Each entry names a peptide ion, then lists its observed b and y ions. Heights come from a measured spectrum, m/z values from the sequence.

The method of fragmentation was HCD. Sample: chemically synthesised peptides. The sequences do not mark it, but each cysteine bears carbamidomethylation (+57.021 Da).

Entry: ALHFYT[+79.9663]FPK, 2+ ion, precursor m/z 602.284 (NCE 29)
147.113 11 y1
185.128 9 b2
244.166 97 y2
322.187 100 b3
391.234 16 y3
469.256 26 b4
510.223 31 y7^2+
632.319 11 b5
882.380 17 y6
1019.439 6 y7

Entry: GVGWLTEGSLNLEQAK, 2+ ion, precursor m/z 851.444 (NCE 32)
147.113 11 y1
157.097 9 b2
214.119 9 b3
218.150 11 y2
346.208 17 y3
400.198 20 b4
475.251 30 y4
588.335 16 y5
614.330 6 b6
702.378 22 y6
743.372 5 b7
815.462 13 y7
902.494 15 y8
959.516 63 y9
1088.558 43 y10
1189.606 100 y11
1302.690 52 y12
1545.791 4 y14

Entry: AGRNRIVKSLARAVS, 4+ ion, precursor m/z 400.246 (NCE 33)
106.050 36 y1
129.066 2 b2
205.118 2 y2
278.159 26 b5^2+
285.167 2 b3
328.202 16 b9^3+
334.701 11 b6^2+
365.896 2 b10^3+
384.235 15 b7^2+
400.591 1 y11^3+
416.256 3 y8^2+
432.257 17 y4
441.609 100 b12^3+
448.283 76 b8^2+
465.288 37 b13^3+
491.799 7 b9^2+
498.311 16 b14^3+
503.294 78 y5
548.341 2 b10^2+
555.311 1 b5
583.859 5 b11^2+
616.378 17 y6
668.395 2 b6
697.429 3 b13^2+
703.410 12 y7

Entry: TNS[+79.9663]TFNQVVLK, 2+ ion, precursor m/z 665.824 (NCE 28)
147.113 92 y1
216.098 99 b2
260.197 100 y2
359.265 58 y3
383.096 17 b3
458.334 32 y4
586.392 20 y5
700.435 73 y6
847.504 95 y7
948.551 58 y8
1115.550 57 y9
1184.535 17 b10

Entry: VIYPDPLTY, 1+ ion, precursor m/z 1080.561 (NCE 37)
182.081 22 y1
213.160 89 b2
283.129 100 y2
376.223 4 b3
396.213 9 y3
473.276 2 b4
493.266 54 y4
608.293 3 y5
705.345 5 y6
868.409 2 y7

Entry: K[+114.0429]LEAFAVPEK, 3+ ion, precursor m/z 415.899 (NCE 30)
147.113 13 y1
187.108 6 y3^2+
236.642 1 y4^2+
243.140 1 b3^2+
276.155 9 y2
356.229 9 b2
373.208 100 y3
472.277 19 y4
485.272 16 b3
543.314 20 y5
556.309 21 b4
690.382 7 y6
703.377 12 b5
761.419 5 y7
774.414 18 b6

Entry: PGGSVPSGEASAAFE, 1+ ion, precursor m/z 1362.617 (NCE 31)
155.081 3 b2
212.103 8 b3
295.129 3 y2
299.135 15 b4
398.203 21 b5
495.256 5 b6
768.352 21 b9
839.389 15 b10
926.421 10 b11
965.421 100 y10
997.458 15 b12
1068.496 16 b13
1215.564 7 b14

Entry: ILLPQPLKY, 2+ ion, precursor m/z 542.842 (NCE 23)
182.081 13 y1
227.175 86 b2
310.176 7 y2
340.259 32 b3
373.216 15 y6^2+
429.758 33 y7^2+
452.305 2 b8^2+
520.313 14 y4
565.371 6 b5
648.372 1 y5
745.424 100 y6
775.508 8 b7
858.508 50 y7
971.592 7 y8

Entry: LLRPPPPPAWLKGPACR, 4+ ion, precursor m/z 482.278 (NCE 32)
175.119 5 y1
192.142 4 b3^2+
227.175 13 b2
240.668 35 b4^2+
289.195 81 b5^2+
335.150 1 y2
337.721 51 b6^2+
344.682 6 y6^2+
383.277 17 b3
386.247 7 b7^2+
401.224 3 y7^2+
406.187 1 y3
418.225 4 y11^3+
480.329 41 b4
494.263 17 y8^2+
503.239 13 y4
529.782 15 y9^2+
560.261 67 y5
567.312 3 y15^3+
577.382 6 b5
578.308 89 y10^2+
605.007 4 y16^3+
626.835 100 y11^2+
674.435 3 b6
675.361 9 y12^2+
688.356 41 y6
801.440 20 y7
987.519 7 y8
1058.556 4 y9
1155.609 5 y10

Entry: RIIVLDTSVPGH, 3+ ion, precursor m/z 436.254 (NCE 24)
155.579 2 y3^2+
156.077 25 y1
205.113 2 y4^2+
213.098 6 y2
241.676 1 b4^2+
270.192 2 b2
298.218 3 b5^2+
299.153 8 y6^2+
310.151 100 y3
355.732 2 b6^2+
383.277 19 b3
406.255 4 b7^2+
409.219 21 y4
482.345 70 b4
496.251 17 y5
595.429 24 b5
597.299 10 y6
710.456 28 b6
712.326 9 y7
811.504 3 b7
898.536 4 b8

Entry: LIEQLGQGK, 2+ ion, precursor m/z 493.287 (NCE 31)
147.113 2 y1
204.134 11 y2
227.175 27 b2
332.193 6 y3
356.218 3 b3
389.214 33 y4
436.745 2 y8^2+
484.277 4 b4
502.298 27 y5
630.357 15 y6
759.400 100 y7
872.484 16 y8

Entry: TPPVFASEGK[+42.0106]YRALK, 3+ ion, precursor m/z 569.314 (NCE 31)
147.113 4 y1
199.108 12 b2
260.197 1 y2
296.160 2 b3
331.234 1 y3
439.266 3 y7^2+
487.335 2 y4
503.788 1 y8^2+
547.304 6 y9^2+
582.822 8 y10^2+
650.398 5 y5
656.356 37 y11^2+
705.891 13 y12^2+
754.417 100 y13^2+
802.943 6 y14^2+
820.504 2 y6
877.525 11 y7
1006.568 4 y8
1093.600 11 y9
1164.637 8 y10
1311.706 11 y11

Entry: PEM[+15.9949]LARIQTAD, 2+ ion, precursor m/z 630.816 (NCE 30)
134.045 11 y1
205.082 30 y2
227.103 100 b2
306.130 28 y3
357.684 13 b6^2+
374.138 79 b3
434.188 13 y4
478.255 85 b8^2+
487.222 21 b4
528.779 81 b9^2+
547.272 8 y5
558.259 8 b5
564.298 60 b10^2+
703.373 26 y6
714.360 25 b6
774.410 60 y7
827.444 26 b7
887.495 68 y8
955.503 40 b8
1034.530 60 y9
1056.551 9 b9
1163.573 30 y10

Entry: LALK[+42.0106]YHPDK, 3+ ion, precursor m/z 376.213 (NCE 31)
147.113 17 y1
185.128 19 b2
262.140 17 y2
330.161 1 y5^2+
359.193 100 y3
415.214 15 y6^2+
471.756 12 y7^2+
496.251 16 y4
507.274 3 y8^2+
659.315 26 y5
829.420 40 y6
942.504 3 y7